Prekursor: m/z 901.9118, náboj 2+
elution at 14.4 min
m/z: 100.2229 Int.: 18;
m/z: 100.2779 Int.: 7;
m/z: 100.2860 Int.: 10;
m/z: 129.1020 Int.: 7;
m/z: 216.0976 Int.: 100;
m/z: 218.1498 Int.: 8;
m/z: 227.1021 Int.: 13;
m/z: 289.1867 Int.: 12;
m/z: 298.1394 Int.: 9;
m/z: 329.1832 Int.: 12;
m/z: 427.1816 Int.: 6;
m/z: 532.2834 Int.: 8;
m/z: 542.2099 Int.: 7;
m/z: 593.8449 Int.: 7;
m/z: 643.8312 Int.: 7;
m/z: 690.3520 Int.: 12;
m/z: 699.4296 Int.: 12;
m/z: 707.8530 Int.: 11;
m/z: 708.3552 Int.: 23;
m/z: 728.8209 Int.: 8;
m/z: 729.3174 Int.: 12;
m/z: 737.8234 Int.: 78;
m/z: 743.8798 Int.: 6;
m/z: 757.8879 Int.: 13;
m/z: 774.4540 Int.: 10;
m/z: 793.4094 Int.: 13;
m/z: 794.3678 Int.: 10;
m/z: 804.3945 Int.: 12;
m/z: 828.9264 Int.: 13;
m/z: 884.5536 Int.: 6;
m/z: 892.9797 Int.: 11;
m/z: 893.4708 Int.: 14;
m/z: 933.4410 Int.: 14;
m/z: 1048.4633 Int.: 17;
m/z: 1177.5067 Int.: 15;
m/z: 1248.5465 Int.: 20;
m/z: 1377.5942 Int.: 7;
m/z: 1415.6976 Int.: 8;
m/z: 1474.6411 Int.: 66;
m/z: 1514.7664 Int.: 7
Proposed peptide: TNIPEAEDENGTGSNVR
Estimated probability: 99%
Modified residues: none
Molecular formula: C71H115N23O32
Error: +0.7 ppm
Share of listed intensity explained: 66%
Bonds covered: 10 of 16
Source protein: Citramalate synthase (Amuc_2039, B2UP78)
Organism: Akkermansia muciniphila
Residues the ladder does not order: T1-N2, G11-T12, G13-R17
Ion assignments: b2 at 216.0976; PE internal at 227.1021; PEA internal at 298.1394; b3 at 329.1832; PEAE internal at 427.1816; y5 at 532.2834; PEAED internal at 542.2099; y7 at 690.3520; y14-H2O++ at 728.8209; y14-NH3++ at 729.3174; y14++ at 737.8234; y15++ at 794.3678; y8 at 804.3945; y9 at 933.4410; y10 at 1048.4633; y11 at 1177.5067; y12 at 1248.5465; y13 at 1377.5942; y14 at 1474.6411

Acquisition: The sample is from Akkermansia muciniphila ATCC BAA-835. Proteins were subjected to digestion with trypsin. Acquisition: HCD on Orbitrap Exploris 480.